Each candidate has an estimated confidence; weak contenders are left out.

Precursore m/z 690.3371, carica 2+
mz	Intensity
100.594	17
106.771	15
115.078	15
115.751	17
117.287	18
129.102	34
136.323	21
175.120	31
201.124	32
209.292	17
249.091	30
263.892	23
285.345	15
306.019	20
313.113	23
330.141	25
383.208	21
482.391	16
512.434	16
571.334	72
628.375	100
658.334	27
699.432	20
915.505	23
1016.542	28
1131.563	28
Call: M(ox)TDTSEKPLWR (99%)
Mods: oxidation on M1 | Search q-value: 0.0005 | Taxon: Homo sapiens | Order taken from the database: M1-T2, S5-E6, P8-W10
Matched peaks: 571.334 -> y(4), 175.120 -> y(1), 249.091 -> b(2), 1016.542 -> y(8), 1131.563 -> y(9), 658.334 -> p-CH4SO 2+, 915.505 -> y(7), 699.432 -> y(5)

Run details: The sample is from Homo sapiens. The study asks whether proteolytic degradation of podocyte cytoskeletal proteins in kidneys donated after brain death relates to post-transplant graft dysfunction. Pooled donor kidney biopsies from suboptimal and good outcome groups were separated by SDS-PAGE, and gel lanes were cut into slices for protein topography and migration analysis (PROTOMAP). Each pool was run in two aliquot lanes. Digestion protease: trypsin. Recorded on Q Exactive HF.